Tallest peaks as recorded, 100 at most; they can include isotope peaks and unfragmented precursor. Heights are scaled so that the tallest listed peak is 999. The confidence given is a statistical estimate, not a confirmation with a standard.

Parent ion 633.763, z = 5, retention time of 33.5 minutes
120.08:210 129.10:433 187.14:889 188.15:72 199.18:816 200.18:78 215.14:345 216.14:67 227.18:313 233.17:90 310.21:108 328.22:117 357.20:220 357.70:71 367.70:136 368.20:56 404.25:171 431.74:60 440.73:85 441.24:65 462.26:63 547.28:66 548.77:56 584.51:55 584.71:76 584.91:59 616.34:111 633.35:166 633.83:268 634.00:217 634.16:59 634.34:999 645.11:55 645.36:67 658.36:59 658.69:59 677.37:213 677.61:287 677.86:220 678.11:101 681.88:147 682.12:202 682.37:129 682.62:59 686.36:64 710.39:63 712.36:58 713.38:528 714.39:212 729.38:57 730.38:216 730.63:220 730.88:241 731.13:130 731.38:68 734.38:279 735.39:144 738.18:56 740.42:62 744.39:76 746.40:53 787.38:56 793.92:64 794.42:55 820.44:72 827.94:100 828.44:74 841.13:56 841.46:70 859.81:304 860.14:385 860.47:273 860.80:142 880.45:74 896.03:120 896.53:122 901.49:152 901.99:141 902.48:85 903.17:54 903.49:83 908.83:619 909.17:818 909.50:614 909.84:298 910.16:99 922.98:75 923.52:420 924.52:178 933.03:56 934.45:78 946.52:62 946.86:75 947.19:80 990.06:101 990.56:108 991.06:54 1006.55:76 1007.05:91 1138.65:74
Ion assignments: 404.25 = y4, 713.38 = y7 +PPD, 357.20 = y7++, 923.52 = y9 +PL, 462.26 = y9++, 1138.65 = y11 +SK, 896.03 = y17++, 990.06 = y19++ +GM, 859.81 = y25+++, 908.83 = y26+++ +F, 946.52 = y27+++ +L, 227.18 = b2 +II, 328.22 = b3 +T, 129.10 = y1-H2O, 216.14 = y2-H2O, 310.21 = b3-H2O, 199.18 = a2, 120.08 = imm(F), 200.18 = a2 isotope, 357.70 = y7++ isotope, 714.39 = y7 isotope, 860.14 = y25+++ isotope, 860.47 = y25+++ 2nd isotope, 860.80 = y25+++ 3rd isotope, 896.53 = y17++ isotope, 909.17 = y26+++ isotope, 909.50 = y26+++ 2nd isotope, 909.84 = y26+++ 3rd isotope, 924.52 = y9 isotope, 946.86 = y27+++ isotope, 947.19 = y27+++ 2nd isotope, 990.56 = y19++ isotope, 991.06 = y19++ 2nd isotope
Suggested sequence: IITLFGGLDQKGMPTNKLVSKPLPPDLGSK - very strong
Mods: none
Formula: C144H242N36O41S
Explained intensity: 48%
Cleavages seen: 10 of 29
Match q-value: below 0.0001
Precursor neutral mass: 3163.779 Da
Order not fixed by the main ion series: G6-K11, G12-M13, P14-V19, S20-K21, P22-L23, P24-D26, L27-K30

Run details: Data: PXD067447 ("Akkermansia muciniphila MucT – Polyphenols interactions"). The material is from Akkermansia muciniphila ATCC BAA-835. Recorded for this sample: strain: MucT (ATCC BAA-835); material: cells; medium: basal medium; treatment: vehicle control; time: 12 h. Proteins were digested with trypsin. Spectra were acquired by HCD fragmentation; the instrument was Orbitrap Exploris 480.